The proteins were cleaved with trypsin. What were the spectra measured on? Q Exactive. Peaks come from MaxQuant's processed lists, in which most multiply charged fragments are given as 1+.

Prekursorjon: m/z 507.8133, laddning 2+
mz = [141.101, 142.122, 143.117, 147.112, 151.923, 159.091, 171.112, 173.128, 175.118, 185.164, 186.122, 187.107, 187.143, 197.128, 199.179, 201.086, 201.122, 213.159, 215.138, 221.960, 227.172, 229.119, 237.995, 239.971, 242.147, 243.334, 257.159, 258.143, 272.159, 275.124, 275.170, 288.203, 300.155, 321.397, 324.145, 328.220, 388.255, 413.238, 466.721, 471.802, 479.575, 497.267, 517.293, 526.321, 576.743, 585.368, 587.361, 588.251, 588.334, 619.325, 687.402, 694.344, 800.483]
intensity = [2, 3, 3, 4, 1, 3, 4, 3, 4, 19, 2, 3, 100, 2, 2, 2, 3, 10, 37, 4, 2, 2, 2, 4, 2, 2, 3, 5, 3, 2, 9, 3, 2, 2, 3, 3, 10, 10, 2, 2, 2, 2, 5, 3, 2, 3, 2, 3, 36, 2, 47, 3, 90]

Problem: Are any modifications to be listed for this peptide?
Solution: Negative.

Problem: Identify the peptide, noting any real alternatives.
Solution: {"TIIVAELQK": 0.99}

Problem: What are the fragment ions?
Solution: 187.143 = a2; 800.483 = y7; 687.402 = y6; 215.138 = b2; 588.334 = y5; 185.164 = int(IV-28); 413.238 = int(IVAE); 388.255 = y3; 213.159 = int(IV); 275.170 = y2; 258.143 = y2-17; 517.293 = y4; 147.112 = y1; 171.112 = int(VA); 257.159 = y2-18; 143.117 = int(VA-28); 328.220 = b3; 300.155 = int(VAE); 201.086 = int(AE); 242.147 = int(LQ); 197.128 = b2-18

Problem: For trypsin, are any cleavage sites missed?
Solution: No, none.